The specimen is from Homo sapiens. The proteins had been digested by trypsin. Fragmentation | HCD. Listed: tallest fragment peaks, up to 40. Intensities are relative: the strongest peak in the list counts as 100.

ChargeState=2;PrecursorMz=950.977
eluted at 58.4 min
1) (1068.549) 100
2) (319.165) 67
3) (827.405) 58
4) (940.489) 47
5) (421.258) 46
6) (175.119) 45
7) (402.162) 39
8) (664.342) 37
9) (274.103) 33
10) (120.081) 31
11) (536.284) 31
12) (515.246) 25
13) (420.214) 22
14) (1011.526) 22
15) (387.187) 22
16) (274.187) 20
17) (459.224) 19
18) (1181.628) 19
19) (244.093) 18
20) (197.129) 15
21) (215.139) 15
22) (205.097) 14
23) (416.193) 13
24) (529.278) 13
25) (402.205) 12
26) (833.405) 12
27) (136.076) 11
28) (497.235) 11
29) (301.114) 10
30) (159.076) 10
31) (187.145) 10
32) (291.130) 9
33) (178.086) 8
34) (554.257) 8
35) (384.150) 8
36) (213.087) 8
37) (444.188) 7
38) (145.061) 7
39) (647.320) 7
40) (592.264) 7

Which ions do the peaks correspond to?
| m/z | ion |
|---|---|
| 175.119 | y1 |
| 274.187 | y2 |
| 421.258 | y3 |
| 536.284 | y4 |
| 664.342 | y5 |
| 827.405 | y6 |
| 940.489 | y7 |
| 1011.526 | y8 |
| 1068.549 | y9 |
| 1181.628 | y10 |
| 319.165 | b2 |
| 420.214 | b3 |
| 592.264 | b5 |
| 833.405 | b7 |
| 647.320 | y5-NH3 |
| 402.205 | b3-H2O |
| 459.224 | b4-H2O |
| 178.086 | a1 |
| 159.076 | internal TG |
| 187.145 | internal IT-CO |
| 197.129 | internal IT-H2O |
| 215.139 | internal IT |
| 244.093 | internal DQ |
| 274.103 | internal TGD |
| 301.114 | internal GDQ |
| 387.187 | internal ITGD |
| 402.162 | internal TGDQ |
| 120.081 | F immonium |
| 136.076 | Y immonium |

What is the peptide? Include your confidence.
(ac)-YITGDQLGALYQDFVR
Confidence: 99%